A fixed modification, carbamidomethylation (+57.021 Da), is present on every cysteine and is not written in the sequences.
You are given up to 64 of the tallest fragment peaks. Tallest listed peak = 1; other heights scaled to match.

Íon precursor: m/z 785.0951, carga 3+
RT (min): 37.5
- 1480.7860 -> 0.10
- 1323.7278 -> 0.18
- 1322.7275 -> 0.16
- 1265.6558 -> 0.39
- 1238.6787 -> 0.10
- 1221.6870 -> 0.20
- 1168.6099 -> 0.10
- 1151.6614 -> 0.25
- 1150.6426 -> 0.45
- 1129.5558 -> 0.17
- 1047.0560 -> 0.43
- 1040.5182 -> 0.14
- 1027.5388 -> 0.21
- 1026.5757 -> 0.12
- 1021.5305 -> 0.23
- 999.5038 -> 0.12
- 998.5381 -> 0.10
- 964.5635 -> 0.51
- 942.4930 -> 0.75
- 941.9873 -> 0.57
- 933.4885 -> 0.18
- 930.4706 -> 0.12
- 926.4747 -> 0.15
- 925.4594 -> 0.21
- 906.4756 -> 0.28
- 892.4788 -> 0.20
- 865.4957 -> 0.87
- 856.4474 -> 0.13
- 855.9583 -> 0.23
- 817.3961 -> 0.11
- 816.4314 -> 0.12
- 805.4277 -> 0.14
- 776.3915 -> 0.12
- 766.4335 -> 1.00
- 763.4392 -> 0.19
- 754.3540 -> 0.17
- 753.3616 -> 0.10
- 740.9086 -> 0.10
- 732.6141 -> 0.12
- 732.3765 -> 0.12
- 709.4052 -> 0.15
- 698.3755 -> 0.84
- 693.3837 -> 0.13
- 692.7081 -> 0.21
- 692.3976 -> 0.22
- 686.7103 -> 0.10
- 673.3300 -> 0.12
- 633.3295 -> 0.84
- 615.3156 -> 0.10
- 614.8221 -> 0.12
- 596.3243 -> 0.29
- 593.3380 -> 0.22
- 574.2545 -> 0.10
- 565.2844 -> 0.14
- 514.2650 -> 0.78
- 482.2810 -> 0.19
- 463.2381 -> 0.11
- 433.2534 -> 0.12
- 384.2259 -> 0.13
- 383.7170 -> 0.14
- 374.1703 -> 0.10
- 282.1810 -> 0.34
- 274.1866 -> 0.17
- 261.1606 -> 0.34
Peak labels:
ion	m/z
b2	261.16
int. PIA	282.18
y7 2+	383.72
int. VGLN	384.23
y8 2+	433.25
y4	482.28
y5	596.32
y20 3+	698.38
y6	709.41
y14 2+	740.91
y7	766.43
y15 2+	805.43
y16 2+	855.96
y8	865.50
y17 2+	906.48
y18-NH3 2+	933.49
y18 2+	941.99
b9-H2O	942.49
y9	964.56
y19 2+	998.54
y20 2+	1047.06
y10	1150.64
y11	1221.69
y12	1322.73
y12 isotope	1323.73
y14	1480.79
Putative peptide: LFPIATTESATAWVVGLNHVAR (confidence 99%)
Modified residues: none; Elemental formula: C108H169N29O30; Error: +1.9 ppm; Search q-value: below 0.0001; Taxon: Myxococcus xanthus; Order not fixed by the main ion series: L1-F2, S9-A10, H19-R22

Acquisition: Sample species: Myxococcus xanthus DK 1622. The sample: strain: DK1622 background; material: cells. Proteolysis was carried out with trypsin. The fragmentation method was HCD, and the measurements were made on Orbitrap Exploris 480.